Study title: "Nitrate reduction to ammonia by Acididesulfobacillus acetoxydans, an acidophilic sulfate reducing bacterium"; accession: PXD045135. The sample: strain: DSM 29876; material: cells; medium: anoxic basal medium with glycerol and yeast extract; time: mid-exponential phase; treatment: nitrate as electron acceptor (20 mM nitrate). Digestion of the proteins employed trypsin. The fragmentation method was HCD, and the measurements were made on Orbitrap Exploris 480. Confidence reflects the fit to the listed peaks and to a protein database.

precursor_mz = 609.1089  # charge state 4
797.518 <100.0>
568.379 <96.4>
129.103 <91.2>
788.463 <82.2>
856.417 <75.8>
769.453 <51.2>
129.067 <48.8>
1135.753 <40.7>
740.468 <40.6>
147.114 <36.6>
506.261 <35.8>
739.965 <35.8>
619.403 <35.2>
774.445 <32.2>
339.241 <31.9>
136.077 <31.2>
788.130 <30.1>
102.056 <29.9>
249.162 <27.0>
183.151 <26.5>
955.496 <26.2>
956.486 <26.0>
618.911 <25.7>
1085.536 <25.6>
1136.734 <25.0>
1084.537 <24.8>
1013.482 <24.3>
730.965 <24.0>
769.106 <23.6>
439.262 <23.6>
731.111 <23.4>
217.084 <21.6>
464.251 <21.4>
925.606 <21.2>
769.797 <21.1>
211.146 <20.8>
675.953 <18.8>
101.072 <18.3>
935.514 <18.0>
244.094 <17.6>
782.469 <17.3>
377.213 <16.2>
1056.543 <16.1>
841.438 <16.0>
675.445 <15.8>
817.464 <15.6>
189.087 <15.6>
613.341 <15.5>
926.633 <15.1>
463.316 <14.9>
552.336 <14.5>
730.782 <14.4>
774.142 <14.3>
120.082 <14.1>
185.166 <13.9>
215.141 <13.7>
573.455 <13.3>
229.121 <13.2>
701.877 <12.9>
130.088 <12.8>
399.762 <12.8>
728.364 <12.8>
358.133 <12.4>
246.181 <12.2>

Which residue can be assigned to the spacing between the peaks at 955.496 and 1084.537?
Gap 129.041: glutamate (E), residue mass 129.043.

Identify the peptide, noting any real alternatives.
1. AGDLRVEDVELTPLKPLEVLVK - secure

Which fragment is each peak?
101.072: a2 | 102.056: imm(E) | 129.067: b2 | 129.103: y1-H2O | 130.088: y1-NH3 | 147.114: y1 | 183.151: int PL-CO | 211.146: int PL | 215.141: int LT | 229.121: int DL | 244.094: b3 | 246.181: y2 | 339.241: int PLK | 463.316: y8²⁺ | 568.379: y10²⁺ | 618.911: y11²⁺ | 675.445: y12²⁺ | 675.953: y12²⁺ iso1 | 730.782: y19³⁺ | 730.965: y13-H2O²⁺ | 731.111: y19³⁺ iso1 | 739.965: y13²⁺ | 740.468: y13²⁺ iso1 | 788.130: y21³⁺ | 788.463: y21³⁺ iso1 | 797.518: y7 | 856.417: b8 | 925.606: y8 | 955.496: b9 | 1056.543: a10 | 1084.537: b10 | 1085.536: b10 iso1 | 1135.753: y10

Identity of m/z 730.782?
m/z 730.782 corresponds to y19³⁺, i.e. the last 19 residues (LRVEDVELTPLKPLEVLVK), charge 3+.

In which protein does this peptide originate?
Alcohol dehydrogenase GroES-like domain protein (DEACI_1496, A0A8S0VWG3), residues 9 to 30.

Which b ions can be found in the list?
b2, b3, b8, b9 and b10.